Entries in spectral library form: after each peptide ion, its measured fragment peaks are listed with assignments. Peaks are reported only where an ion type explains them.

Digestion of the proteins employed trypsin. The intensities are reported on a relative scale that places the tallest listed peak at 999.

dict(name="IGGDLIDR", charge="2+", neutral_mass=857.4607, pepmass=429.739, mass_to_charge=np.array([143.121, 158.094, 171.114, 175.121, 199.180, 201.125, 227.174, 228.135, 229.120, 230.079, 273.120, 286.142, 290.147, 315.168, 342.206, 343.162, 386.201, 403.229, 456.248, 499.287, 516.313, 614.316, 631.334, 688.375, 727.380, 745.372]), abundance=np.array([30, 38, 45, 322, 53, 36, 16, 12, 34, 185, 98, 30, 61, 161, 15, 135, 43, 125, 14, 12, 380, 10, 26, 67, 11, 999]), annotation=["a2", "y1-NH3", "b2", "y1", "int(LI-CO)", "int(DL-CO)", "int(LI)", "b3", "int(DL)", "int(GGD)", "y2-NH3", "int(GDL)", "y2", "a4", "int(DLI)", "b4", "y3-NH3", "y3", "b5", "y4-NH3", "y4", "y5-NH3", "y5", "y6", "y7-H2O", "y7"])
Chance of being right: 0.99